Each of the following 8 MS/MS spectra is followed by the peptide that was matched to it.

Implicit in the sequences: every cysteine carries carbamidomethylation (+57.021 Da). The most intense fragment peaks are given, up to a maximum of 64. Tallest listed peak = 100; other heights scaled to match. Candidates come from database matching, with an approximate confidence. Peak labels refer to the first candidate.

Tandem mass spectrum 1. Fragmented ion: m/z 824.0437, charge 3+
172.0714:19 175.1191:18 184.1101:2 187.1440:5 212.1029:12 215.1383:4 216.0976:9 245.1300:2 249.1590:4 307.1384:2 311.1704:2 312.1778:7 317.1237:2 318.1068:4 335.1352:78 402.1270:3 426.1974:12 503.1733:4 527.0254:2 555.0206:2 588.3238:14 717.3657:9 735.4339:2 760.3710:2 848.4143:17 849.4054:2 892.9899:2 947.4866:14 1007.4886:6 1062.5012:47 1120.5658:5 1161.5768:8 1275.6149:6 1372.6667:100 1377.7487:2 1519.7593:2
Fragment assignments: 172.0714 b2+; 175.1191 y1+; 184.1101 internal PN-CO; 187.1440 internal IT-CO; 212.1029 internal PN; 215.1383 internal IT; 216.0976 internal TN; 245.1300 internal FP; 307.1384 a3+; 311.1704 internal PNV; 312.1778 y2+; 317.1237 b3-H2O+; 318.1068 b3-NH3+; 335.1352 b3+; 402.1270 internal NDGD; 426.1974 internal PNVD; 588.3238 y4+; 717.3657 y5+; 760.3710 y12++; 848.4143 y6+; 947.4866 y7+; 1062.5012 y8+; 1161.5768 y9+; 1275.6149 y10+; 1372.6667 y11+
Top candidate: NGYITNDGDFPNVDVMEYLHR via the M+1 peak
Reliability: confident

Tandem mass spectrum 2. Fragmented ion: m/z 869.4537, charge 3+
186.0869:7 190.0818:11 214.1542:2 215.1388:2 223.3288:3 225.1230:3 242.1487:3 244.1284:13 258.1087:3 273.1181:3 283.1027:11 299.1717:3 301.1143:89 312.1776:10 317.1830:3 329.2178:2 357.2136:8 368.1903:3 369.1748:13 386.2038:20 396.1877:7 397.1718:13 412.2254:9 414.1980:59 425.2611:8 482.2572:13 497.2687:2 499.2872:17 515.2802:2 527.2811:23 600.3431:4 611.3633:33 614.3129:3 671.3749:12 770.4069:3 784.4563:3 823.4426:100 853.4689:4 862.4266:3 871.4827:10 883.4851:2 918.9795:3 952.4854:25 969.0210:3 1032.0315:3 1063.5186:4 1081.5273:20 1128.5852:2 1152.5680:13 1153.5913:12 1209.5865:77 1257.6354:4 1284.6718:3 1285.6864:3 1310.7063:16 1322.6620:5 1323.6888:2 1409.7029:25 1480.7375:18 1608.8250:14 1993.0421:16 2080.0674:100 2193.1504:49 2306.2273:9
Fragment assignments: 186.0869 internal GQ; 214.1542 internal QL-CO; 242.1487 internal QL; 244.1284 internal DK; 258.1087 internal GAE; 273.1181 a3+; 283.1027 b3-H2O+; 299.1717 internal GQL; 301.1143 b3+; 312.1776 y2+; 357.2136 internal IDK; 386.2038 a4+; 396.1877 b4-H2O+; 397.1718 b4-NH3+; 412.2254 y7++; 414.1980 b4+; 425.2611 y3+; 499.2872 a5+; 527.2811 b5+; 611.3633 y5+; 614.3129 b6+; 770.4069 b8+; 823.4426 y7+; 862.4266 y16++; 883.4851 b9+; 918.9795 y17++; 952.4854 y8+; 1032.0315 y20-NH3++; 1063.5186 y9-H2O+; 1081.5273 y9+; 1152.5680 y10+; 1209.5865 y11+; 1284.6718 b13+; 1322.6620 y12+; 1409.7029 y13+; 1480.7375 y14+; 1608.8250 y15+; 1993.0421 y19+; 2080.0674 y20+; 2193.1504 y21+; 2306.2273 y22+
Top candidate: N(deam)GQLISGVIDKASIGAEEPDSVLHR
Reliability: probable
Could also be: NGQ(deam)LISGVIDKASIGAEEPDSVLHR - unlikely
The fragments leave the site open.

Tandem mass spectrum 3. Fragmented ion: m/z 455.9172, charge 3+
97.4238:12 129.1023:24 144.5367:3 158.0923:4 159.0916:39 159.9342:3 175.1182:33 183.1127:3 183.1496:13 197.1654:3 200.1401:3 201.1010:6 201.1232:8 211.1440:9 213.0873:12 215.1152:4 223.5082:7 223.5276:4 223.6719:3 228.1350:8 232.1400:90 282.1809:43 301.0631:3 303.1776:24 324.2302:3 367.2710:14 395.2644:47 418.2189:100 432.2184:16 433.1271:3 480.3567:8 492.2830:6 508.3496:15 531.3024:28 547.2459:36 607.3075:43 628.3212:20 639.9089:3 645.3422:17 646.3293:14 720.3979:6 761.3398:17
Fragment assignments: 158.0923 y1-NH3+; 159.0916 imm(W); 175.1182 y1+; 183.1127 internal SI-H2O; 200.1401 internal LN-CO; 201.1010 y3-NH3++; 201.1232 internal SI; 215.1152 y2-NH3+; 228.1350 internal LN; 232.1400 y2+; 418.2189 y3+; 492.2830 b4+; 531.3024 y4+; 607.3075 b5+; 628.3212 y5-NH3+; 645.3422 y5+; 720.3979 b6+
Top candidate: KYSIDLNLWGR via the M+1 peak
Reliability: confident

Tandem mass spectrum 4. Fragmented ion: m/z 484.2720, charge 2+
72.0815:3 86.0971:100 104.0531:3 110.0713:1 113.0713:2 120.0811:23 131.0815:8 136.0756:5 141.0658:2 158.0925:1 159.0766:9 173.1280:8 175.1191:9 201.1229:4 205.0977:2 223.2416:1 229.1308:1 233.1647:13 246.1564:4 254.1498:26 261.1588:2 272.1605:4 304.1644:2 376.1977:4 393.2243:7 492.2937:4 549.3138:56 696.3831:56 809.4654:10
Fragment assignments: 72.0815 imm(V); 86.0971 imm(L/I); 120.0811 imm(F); 131.0815 a2+; 141.0658 b2-H2O+; 158.0925 y1-NH3+; 159.0766 b2+; 173.1280 internal SL-CO; 175.1191 y1+; 201.1229 internal SL; 205.0977 internal FG; 229.1308 y2-NH3+; 233.1647 internal LF-CO; 246.1564 y2+; 254.1498 b3-H2O+; 261.1588 internal LF; 272.1605 b3+; 304.1644 internal FGV; 376.1977 y3-NH3+; 393.2243 y3+; 492.2937 y4+; 549.3138 y5+; 696.3831 y6+; 809.4654 y7+
Top candidate: ASLFGVFAR
Reliability: confident

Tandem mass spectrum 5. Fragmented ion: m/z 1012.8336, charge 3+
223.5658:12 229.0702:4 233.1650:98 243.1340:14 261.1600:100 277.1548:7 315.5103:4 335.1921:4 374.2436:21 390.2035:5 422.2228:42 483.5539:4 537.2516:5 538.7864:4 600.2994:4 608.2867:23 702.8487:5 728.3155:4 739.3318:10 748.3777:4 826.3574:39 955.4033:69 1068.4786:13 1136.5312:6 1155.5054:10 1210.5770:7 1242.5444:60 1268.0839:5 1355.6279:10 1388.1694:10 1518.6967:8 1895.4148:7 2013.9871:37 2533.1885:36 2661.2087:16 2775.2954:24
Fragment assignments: 233.1650 a2+; 243.1340 internal LE; 261.1600 b2+; 277.1548 internal LY; 335.1921 y3+; 374.2436 b3+; 390.2035 internal FLE; 422.2228 y4+; 537.2516 y5+; 600.2994 b5-NH3+; 608.2867 y6+; 702.8487 b11++; 739.3318 y7+; 826.3574 y8+; 955.4033 y9+; 1068.4786 y10+; 1136.5312 y20++; 1155.5054 y11+; 1242.5444 y12+; 1355.6279 y13+; 1388.1694 y24++; 1518.6967 y14+; 2013.9871 y18+; 2533.1885 y22+; 2775.2954 y24+
Top candidate: LFLENFEEPRELYISSIESMADSSTK via the M+1 peak
Reliability: probable

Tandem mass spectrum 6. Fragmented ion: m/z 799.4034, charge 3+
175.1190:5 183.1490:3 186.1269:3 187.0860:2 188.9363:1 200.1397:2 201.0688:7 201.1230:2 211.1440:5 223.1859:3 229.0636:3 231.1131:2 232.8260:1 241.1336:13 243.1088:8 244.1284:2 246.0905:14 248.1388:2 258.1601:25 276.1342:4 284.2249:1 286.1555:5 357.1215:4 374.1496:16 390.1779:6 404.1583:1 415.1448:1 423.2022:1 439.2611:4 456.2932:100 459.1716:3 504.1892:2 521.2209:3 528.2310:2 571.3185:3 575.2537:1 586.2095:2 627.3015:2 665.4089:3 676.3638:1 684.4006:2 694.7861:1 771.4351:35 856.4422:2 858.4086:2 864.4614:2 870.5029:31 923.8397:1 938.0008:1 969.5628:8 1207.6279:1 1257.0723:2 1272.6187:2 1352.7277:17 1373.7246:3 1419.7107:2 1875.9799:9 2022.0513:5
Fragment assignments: 175.1190 y1+; 201.1230 internal SL; 229.0636 b2-NH3+; 243.1088 internal NQ; 244.1284 internal DK; 246.0905 b2+; 248.1388 internal QF-CO; 276.1342 internal QF; 357.1215 b3-NH3+; 374.1496 b3+; 390.1779 internal NQF; 404.1583 internal CDK; 423.2022 internal QFF; 439.2611 y4-NH3+; 456.2932 y4+; 504.1892 b4-NH3+; 521.2209 b4+; 571.3185 y5+; 684.4006 y6+; 771.4351 y7+; 864.4614 y15++; 870.5029 y8+; 938.0008 y16++; 969.5628 y9+; 2022.0513 y17+
Top candidate: MNQFFQNICDKVVSLDPAIR via the M+1 peak
Reliability: confident

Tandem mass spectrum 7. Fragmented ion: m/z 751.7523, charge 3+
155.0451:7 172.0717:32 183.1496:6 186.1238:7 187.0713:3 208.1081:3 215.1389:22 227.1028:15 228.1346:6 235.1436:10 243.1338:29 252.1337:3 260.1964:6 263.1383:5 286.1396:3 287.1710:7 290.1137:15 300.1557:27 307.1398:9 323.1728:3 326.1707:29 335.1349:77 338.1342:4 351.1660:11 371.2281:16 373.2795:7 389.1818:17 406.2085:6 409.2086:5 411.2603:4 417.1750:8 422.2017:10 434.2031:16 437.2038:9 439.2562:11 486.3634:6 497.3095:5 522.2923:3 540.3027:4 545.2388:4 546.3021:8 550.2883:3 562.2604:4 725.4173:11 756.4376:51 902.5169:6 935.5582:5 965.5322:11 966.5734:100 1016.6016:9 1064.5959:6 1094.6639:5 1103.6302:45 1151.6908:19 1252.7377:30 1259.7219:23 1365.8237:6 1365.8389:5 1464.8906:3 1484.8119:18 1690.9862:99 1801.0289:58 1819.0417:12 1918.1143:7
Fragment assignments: 155.0451 b2-NH3+; 172.0717 b2+; 186.1238 internal GK; 215.1389 internal IT; 227.1028 internal PE; 228.1346 internal VQ; 235.1436 internal YV-CO; 263.1383 internal YV; 287.1710 internal TGK; 307.1398 a3+; 326.1707 internal PEV; 335.1349 b3+; 371.2281 internal VITG; 406.2085 a4+; 417.1750 b4-NH3+; 434.2031 b4+; 439.2562 internal PEVI; 540.3027 internal PEVIT; 545.2388 b5-NH3+; 546.3021 y6+; 562.2604 b5+; 756.4376 y8+; 966.5734 y10+; 1094.6639 y11+; 1151.6908 y12+; 1252.7377 y13+; 1365.8237 y14+; 1464.8906 y15+; 1690.9862 y17+; 1801.0289 y18-H2O+; 1819.0417 y18+; 1918.1143 y19+
Top candidate: GNYVQPEVITGKPIPIGGSLGR via the M+1 peak
Reliability: confident

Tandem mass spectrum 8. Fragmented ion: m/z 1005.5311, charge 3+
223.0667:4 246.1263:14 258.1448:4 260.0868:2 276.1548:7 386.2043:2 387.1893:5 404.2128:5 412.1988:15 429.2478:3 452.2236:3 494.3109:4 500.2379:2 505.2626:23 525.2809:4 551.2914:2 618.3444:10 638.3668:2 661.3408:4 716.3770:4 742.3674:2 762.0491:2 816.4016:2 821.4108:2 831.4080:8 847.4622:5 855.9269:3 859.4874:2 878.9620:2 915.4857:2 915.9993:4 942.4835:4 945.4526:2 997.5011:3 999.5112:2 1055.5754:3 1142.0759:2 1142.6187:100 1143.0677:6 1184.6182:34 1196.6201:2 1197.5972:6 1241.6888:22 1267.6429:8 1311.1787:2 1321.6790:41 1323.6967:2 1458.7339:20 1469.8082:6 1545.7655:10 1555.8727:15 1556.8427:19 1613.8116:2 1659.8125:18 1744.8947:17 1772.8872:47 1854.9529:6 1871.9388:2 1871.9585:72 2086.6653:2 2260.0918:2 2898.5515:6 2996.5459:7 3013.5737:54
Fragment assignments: 258.1448 y2-H2O+; 276.1548 y2+; 386.2043 y3-H2O+; 387.1893 y3-NH3+; 404.2128 y3+; 412.1988 internal PWQ; 452.2236 internal HSNI; 505.2626 y4+; 525.2809 internal PWQI; 618.3444 y5+; 638.3668 internal PWQIL; 661.3408 b11++; 821.4108 b14-H2O++; 859.4874 y7+; 915.4857 y15++; 942.4835 b8+; 999.5112 prec-NH3+++; 1055.5754 b9+; 1142.0759 b19++; 1142.6187 y9+; 1143.0677 y19-NH3++; 1184.6182 b10+; 1241.6888 y10+; 1321.6790 b11+; 1458.7339 b12+; 1545.7655 b13+; 1659.8125 b14+; 1744.8947 a15+; 1772.8872 b15+; 1854.9529 b16-NH3+; 1871.9585 b16+; 2898.5515 y24+; 3013.5737 prec+
Top candidate: DDRIVITEIEHHSNIVPWQILTQEK via the M+1 peak
Reliability: confident

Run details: Material from Nitrososphaera viennensis EN76 was analysed. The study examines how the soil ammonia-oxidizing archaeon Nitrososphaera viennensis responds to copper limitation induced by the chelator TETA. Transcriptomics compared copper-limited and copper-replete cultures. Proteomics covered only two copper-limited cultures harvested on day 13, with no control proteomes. Enzyme: trypsin. Instrument of acquisition: Q Exactive Plus. Multiply charged fragments may be listed at their singly charged m/z, since the data were charge-deconvoluted.